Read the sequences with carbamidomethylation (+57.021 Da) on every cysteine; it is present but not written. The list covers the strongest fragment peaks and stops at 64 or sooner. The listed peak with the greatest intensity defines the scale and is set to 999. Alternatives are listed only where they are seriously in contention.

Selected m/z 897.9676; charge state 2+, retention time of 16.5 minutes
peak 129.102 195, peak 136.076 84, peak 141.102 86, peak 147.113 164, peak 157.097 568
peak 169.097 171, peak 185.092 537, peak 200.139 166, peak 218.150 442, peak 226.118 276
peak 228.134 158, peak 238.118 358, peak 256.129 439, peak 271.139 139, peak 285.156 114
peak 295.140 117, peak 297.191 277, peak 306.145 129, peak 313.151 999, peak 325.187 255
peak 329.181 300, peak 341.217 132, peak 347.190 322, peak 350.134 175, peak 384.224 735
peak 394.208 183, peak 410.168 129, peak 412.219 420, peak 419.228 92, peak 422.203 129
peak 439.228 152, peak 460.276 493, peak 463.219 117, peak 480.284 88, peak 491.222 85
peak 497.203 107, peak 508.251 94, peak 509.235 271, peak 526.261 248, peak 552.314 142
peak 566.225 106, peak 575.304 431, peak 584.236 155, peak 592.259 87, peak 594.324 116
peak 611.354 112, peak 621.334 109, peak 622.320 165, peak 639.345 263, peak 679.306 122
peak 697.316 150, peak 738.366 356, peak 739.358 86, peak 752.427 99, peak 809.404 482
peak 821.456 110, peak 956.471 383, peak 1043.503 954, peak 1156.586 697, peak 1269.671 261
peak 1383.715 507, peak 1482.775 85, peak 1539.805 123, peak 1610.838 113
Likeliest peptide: SPAGVNLLSFAYDLEAK
Reliability: secure
Mods: none; Molecular formula: C82H127N19O26; Calculated monoisotopic mass: 1793.9200 Da; Bond coverage: 15 of 16; Precursor neutral mass: 1793.921 Da; Residues the ladder does not order: S1-P2
Fragment matches: 147.11 (y1), 218.15 (y2), 347.19 (y3), 460.28 (y4), 575.30 (y5), 738.37 (y6), 809.40 (y7), 956.47 (y8), 1043.50 (y9), 1156.59 (y10), 1269.67 (y11), 1383.72 (y12), 1482.78 (y13), 1539.81 (y14), 1610.84 (y15), 185.09 (b2), 256.13 (b3), 313.15 (b4), 412.22 (b5), 526.26 (b6), 639.35 (b7), 752.43 (b8), 129.10 (y1-H2O), 200.14 (y2-H2O), 329.18 (y3-H2O), 238.12 (b3-H2O), 295.14 (b4-H2O), 394.21 (b5-H2O), 508.25 (b6-H2O), 509.24 (b6-NH3), 621.33 (b7-H2O), 622.32 (b7-NH3), 821.46 (b9-H2O), 157.10 (a2), 228.13 (a3), 285.16 (a4), 384.22 (a5), 611.35 (a7), 141.10 (int. PA-CO), 169.10 (int. PA), 226.12 (int. PAG), 271.14 (int. GVN), 306.15 (int. SFA), 325.19 (int. PAGV), 341.22 (int. NLL), 350.13 (int. AYD), 419.23 (int. LSFA), 439.23 (int. PAGVN), 463.22 (int. AYDL), 497.20 (int. FAYD), 552.31 (int. PAGVNL), 136.08 (imm Y)

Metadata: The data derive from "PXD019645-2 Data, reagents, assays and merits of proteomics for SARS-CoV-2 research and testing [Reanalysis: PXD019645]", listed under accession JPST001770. Digested with trypsin. Mass spectrometer: Orbitrap Fusion Lumos.